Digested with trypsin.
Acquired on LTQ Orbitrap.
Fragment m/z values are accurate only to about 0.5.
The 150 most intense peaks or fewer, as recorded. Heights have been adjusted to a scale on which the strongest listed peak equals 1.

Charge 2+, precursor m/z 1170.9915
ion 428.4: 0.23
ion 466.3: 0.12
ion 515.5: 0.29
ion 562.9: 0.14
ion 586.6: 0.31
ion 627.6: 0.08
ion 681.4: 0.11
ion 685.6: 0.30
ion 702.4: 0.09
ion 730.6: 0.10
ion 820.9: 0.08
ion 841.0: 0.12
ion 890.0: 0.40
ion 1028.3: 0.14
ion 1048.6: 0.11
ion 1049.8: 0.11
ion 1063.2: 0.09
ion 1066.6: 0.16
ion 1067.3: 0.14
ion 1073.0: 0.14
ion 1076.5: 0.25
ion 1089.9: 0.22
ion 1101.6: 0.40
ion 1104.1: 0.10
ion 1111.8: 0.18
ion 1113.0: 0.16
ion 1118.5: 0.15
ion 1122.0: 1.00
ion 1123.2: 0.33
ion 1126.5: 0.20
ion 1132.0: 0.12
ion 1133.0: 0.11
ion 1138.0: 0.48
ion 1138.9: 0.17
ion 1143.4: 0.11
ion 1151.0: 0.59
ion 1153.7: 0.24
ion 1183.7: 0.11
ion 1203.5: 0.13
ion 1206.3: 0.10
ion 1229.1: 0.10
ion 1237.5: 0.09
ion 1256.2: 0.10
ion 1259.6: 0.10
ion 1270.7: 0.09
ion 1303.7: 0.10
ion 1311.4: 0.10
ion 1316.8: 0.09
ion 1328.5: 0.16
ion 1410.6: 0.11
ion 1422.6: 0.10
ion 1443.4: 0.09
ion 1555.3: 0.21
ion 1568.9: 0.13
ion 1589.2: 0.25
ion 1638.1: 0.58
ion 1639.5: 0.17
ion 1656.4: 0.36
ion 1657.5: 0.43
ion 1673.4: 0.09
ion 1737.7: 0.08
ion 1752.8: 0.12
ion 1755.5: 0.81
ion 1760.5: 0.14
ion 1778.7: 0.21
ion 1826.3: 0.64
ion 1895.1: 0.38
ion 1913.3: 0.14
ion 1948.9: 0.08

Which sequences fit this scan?
[Acetyl]-M[Oxidation]EDEPGS[Phospho]ENEADTIVASPLAK
Chance of being right: 0.95
Alternative assignments: [Acetyl]-M[Oxidation]EDEPGSENEADT[Phospho]IVASPLAK (confidence 0.05)
The peaks do not settle the modification site.

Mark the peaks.
y4	428.4
y5	515.5
y6	586.6
y7	685.6
y17^2+	890.0
y20^2+	1076.5
prec-98^2+	1122.0
b10	1256.2
y13	1328.5
b14-17	1639.5
b14	1656.4
b15-98	1657.5
b15-18	1737.7
b15	1755.5
y17	1778.7

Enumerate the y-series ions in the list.
y4, y5, y6, y7, y13, y17 and y20.

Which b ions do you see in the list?
b10, b14 and b15.